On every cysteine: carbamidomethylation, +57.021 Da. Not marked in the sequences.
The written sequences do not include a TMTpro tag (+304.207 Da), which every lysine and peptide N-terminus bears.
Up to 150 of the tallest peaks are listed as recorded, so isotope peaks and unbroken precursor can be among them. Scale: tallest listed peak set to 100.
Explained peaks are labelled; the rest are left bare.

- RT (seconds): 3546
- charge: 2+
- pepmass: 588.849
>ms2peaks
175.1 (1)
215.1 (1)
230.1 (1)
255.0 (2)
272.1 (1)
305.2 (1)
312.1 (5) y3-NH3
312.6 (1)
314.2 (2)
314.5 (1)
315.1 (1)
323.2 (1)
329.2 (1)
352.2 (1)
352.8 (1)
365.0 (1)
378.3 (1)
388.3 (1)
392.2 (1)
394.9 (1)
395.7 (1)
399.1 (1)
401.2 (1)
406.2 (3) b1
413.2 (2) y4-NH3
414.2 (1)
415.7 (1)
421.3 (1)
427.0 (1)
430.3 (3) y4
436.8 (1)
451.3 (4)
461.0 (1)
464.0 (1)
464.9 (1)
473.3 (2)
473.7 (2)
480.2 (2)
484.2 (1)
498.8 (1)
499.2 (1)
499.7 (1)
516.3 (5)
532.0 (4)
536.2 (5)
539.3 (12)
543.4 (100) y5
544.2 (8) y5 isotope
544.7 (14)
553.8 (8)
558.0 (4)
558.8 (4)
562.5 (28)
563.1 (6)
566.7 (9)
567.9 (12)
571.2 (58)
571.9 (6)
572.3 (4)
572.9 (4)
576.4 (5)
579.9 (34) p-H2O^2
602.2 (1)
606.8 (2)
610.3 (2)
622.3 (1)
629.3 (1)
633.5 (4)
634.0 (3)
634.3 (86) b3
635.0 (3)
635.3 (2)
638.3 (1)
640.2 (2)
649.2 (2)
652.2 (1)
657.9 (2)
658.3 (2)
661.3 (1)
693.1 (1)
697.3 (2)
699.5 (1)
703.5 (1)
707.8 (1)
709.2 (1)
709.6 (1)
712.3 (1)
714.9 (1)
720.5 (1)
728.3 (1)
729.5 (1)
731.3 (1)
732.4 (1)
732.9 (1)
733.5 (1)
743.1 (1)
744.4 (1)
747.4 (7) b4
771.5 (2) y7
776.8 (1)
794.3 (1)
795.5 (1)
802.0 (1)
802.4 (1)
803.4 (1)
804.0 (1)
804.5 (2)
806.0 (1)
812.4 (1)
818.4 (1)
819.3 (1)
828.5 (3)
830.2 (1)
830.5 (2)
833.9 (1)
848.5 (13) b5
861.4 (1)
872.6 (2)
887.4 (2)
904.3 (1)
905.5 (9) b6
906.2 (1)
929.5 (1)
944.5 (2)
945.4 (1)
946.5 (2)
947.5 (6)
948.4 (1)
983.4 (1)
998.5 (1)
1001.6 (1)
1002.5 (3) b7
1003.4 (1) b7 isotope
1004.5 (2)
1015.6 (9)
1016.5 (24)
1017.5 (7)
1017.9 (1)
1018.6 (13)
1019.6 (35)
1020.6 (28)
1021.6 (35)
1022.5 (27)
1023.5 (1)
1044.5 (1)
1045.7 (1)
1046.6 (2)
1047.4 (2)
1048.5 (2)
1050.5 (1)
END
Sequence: TLDLTGPR (confidence 0.99)
Modifications: only the fixed ones; Formula: C45[13C]7H90N12[15N]2O16; Theoretical neutral mass: 1175.6835 Da; Share of listed intensity explained: 35%; Bond coverage: 6 of 7; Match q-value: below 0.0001; Protein match: NAD(P)-binding domain-containing protein (KY5_6352c, A0A291QHT2); Location: 193-200; Protein's organism: Streptomyces formicae; Precursor neutral mass: 1175.683 Da

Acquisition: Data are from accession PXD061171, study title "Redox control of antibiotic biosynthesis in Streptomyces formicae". Sample source (organism): Streptomyces formicae. Experimental condition: material: whole-cell biomass; medium: SFM agar; time: 5 days growth. Digest: trypsin. Instrument: Orbitrap Eclipse, CID. Low-resolution MS/MS; allow 0.5 m/z on fragment masses.